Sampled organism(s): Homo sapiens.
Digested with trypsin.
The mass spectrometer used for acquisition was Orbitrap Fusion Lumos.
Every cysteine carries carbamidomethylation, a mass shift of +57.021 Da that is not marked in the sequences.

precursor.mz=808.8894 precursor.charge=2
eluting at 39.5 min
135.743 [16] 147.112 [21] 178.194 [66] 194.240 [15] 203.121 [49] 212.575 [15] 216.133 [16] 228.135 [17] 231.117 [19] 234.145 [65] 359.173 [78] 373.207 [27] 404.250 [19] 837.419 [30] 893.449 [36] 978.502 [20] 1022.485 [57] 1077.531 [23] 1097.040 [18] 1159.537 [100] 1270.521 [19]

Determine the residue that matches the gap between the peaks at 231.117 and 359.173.
A gap of 128.056 fits glutamine (Q), residue mass 128.059.

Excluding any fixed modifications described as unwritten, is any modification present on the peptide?
No reportable modification.

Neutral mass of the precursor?
1615.764 Da, found by subtracting 1.00728 from the m/z and multiplying the difference by 2.

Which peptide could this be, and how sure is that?
MVQVHELSCEGISK (99%)

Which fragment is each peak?
ion	m/z
y10	1159.537
b3	359.173
y2	234.145
y9	1022.485
a2	203.121
y8	893.449
b7	837.419
y1	147.112
y4	404.250
b2	231.117
internal-VQ	228.135
y2-H2O	216.133

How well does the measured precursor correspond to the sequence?
Theoretical m/z 808.8922; mass error -3.4 ppm.

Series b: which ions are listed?
b2, b3 and b7.

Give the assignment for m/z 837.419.
m/z 837.419 is assigned as b7, that is, the first 7 residues (MVQVHEL), charge 1+.